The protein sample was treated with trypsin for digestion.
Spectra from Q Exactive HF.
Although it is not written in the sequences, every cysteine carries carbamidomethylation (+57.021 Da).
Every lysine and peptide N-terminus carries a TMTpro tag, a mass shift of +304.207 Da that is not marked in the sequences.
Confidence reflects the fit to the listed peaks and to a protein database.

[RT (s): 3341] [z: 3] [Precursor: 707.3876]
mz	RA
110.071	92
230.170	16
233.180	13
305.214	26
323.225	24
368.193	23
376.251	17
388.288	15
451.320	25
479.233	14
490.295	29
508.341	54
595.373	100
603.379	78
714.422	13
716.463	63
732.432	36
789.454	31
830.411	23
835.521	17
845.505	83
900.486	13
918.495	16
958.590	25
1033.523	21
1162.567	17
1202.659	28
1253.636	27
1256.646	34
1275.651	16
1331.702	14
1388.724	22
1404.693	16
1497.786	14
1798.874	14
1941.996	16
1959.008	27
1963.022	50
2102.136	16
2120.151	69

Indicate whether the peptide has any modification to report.
The answer is no.

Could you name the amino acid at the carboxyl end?
Lysine (K).

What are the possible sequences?
ANLIELEDEGHSGK 99%

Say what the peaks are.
[(451.320, "y1"), (508.341, "y2"), (595.373, "y3"), (732.432, "y4"), (789.454, "y5"), (918.495, "y6"), (1033.523, "y7"), (1162.567, "y8"), (1275.651, "y9"), (1404.693, "y10"), (376.251, "b1"), (490.295, "b2"), (603.379, "b3"), (716.463, "b4"), (845.505, "b5"), (958.590, "b6"), (1202.659, "b8"), (1331.702, "b9"), (1388.724, "b10"), (714.422, "y4-18"), (900.486, "y6-18"), (2120.151, "prec"), (110.071, "H immonium"), (305.214, "cleaved tag")]

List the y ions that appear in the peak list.
y1, y2, y3, y4, y5, y6, y7, y8, y9 and y10.

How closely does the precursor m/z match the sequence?
The error is +0.2 ppm, given a calculated m/z of 707.3875.